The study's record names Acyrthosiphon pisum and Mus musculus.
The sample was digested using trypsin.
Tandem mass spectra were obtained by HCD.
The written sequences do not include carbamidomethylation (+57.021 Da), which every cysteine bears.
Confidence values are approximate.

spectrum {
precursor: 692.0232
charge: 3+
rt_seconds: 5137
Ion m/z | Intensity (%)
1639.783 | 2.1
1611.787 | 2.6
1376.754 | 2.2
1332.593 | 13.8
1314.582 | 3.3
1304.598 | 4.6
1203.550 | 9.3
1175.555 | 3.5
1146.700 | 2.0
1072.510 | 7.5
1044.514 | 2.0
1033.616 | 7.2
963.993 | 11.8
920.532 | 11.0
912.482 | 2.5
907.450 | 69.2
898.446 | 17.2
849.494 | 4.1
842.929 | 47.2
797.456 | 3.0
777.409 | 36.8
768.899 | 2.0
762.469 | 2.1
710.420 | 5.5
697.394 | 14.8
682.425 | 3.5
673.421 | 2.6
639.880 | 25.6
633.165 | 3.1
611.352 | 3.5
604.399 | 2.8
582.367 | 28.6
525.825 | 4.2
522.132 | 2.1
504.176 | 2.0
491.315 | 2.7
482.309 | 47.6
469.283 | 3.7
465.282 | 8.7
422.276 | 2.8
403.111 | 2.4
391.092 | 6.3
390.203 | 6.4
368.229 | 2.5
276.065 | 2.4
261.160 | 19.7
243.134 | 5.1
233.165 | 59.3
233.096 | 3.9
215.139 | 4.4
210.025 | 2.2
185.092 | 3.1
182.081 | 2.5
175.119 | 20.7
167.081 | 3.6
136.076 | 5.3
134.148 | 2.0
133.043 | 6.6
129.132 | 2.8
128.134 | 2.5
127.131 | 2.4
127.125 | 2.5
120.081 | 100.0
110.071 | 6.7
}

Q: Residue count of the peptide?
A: Residue count: 17.

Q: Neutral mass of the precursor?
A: The value is 2073.048 Da, the product of (m/z − 1.00728) and 3.

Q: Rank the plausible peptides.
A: FLEMCDDLLARVEPPLR
Match confidence: 0.99

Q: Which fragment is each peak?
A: 120.08: immonium F | 907.45: y_15++ | 233.17: a_2 | 482.31: y_4 | 842.93: y_14++ | 777.41: y_13++ | 582.37: y_10++ | 639.88: y_11++ | 175.12: y_1 | 261.16: b_2 | 898.45: y_15-H2O++ | 697.39: y_12++ | 963.99: y_16++ | 920.53: y_8-NH3 | 465.28: y_4-NH3 | 1033.62: y_9-NH3 | 133.04: immonium C(cam) | 390.20: b_3 | 391.09: int(CDD) | 710.42: y_6 | 243.13: int(LE) | 215.14: int(LE-CO) | 525.83: y_9++ | 849.49: y_7-NH3 | 469.28: y_8++ | 611.35: y_5 | 368.23: y_3-NH3 | 276.07: int(CD) | 1376.75: y_12-NH3 | 522.13: int(MCDD) | 1146.70: y_10-NH3 | 768.90: y_13-NH3++ | 504.18: int(CDDL)

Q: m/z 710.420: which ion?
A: It is y_6 at m/z 710.420: the last 6 residues (VEPPLR), charge 1+.

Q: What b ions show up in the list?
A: b2 and b3.